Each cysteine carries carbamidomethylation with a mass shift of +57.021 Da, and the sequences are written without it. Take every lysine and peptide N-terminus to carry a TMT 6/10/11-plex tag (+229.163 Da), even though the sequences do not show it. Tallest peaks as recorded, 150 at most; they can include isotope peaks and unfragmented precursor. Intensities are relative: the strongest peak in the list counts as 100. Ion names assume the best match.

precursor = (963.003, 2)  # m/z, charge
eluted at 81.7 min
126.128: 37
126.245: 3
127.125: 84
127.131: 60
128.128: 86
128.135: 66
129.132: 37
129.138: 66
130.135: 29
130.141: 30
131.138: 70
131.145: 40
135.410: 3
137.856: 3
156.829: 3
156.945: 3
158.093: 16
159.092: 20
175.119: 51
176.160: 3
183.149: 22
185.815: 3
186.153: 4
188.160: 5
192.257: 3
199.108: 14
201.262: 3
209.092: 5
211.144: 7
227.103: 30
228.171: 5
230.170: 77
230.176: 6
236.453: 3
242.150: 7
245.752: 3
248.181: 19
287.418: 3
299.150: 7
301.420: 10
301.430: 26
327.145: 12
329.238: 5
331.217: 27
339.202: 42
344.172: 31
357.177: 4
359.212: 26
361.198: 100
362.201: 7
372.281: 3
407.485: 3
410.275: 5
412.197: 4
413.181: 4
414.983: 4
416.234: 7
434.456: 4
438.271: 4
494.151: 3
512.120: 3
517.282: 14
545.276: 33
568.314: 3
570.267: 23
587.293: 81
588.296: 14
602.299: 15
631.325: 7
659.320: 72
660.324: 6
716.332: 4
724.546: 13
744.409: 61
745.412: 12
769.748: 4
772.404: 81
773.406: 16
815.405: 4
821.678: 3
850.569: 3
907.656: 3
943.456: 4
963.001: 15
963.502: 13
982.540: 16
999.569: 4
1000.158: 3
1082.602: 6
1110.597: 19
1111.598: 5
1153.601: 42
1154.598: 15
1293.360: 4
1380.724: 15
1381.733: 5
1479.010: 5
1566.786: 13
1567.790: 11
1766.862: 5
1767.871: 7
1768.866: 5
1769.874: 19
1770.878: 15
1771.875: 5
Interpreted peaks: 175.12 is y1 | 361.20 is y2 | 587.29 is y4 | 716.33 is y5 | 815.41 is y6 | 943.46 is y7 | 1153.60 is y9 | 1380.72 is y12 | 1566.79 is y14 | 359.21 is b1 | 416.23 is b2 | 545.28 is b3 | 602.30 is b4 | 659.32 is b5 | 772.40 is b6 | 982.54 is b8 | 1110.60 is b9 | 158.09 is y1-NH3 | 344.17 is y2-NH3 | 570.27 is y4-NH3 | 331.22 is a1 | 517.28 is a3 | 631.33 is a5 | 744.41 is a6 | 1082.60 is a9 | 963.00 is p^2+ | 183.15 is internal-LP-CO | 199.11 is internal-EP-CO | 209.09 is internal-EP-H2O | 211.14 is internal-LP | 227.10 is internal-EP | 242.15 is internal-LQ | 339.20 is internal-PLQ | 357.18 is internal-QVE | 413.18 is internal-PEW | 438.27 is internal-PLQV | 159.09 is imm(W) | 230.17 is intact tag | 126.13 is reporter | 127.13 is reporter | 127.13 is reporter | 128.13 is reporter | 128.14 is reporter | 129.13 is reporter | 129.14 is reporter | 130.14 is reporter | 130.14 is reporter | 131.14 is reporter | 131.15 is reporter | 362.20 is y2 13C | 588.30 is y4 13C | 660.32 is b5 13C | 745.41 is a6 13C | 773.41 is b6 13C | 963.50 is p^2+ 13C | 1111.60 is b9 13C | 1154.60 is y9 13C | 1381.73 is y12 13C | 1567.79 is y14 13C
Putative peptide: EGEGGLPLQVEPEWR (99%)
Formula: C83[13C]4H134N21[15N]O27
Monoisotopic mass: 1923.9893 Da
Intensity explained: 87%
Cleavages seen: 12 of 14
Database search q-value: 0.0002
From protein: Putative helicase MOV-10 (Mov10, P23249)
Protein positions: 987-1001
Organism: Mus musculus

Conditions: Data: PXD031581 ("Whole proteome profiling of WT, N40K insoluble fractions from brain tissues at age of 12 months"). Organism: Mus musculus. Recorded for this sample: run type: fraction series; material: hippocampus; time: 12 months of age; extract: RIPA-insoluble fraction (8 M urea, 2% SDS); tmt mix: wild type and N40K transgenic; fraction: 25. The peptides result from digestion with trypsin. Mass spectrometer Q Exactive HF, fragmentation HCD.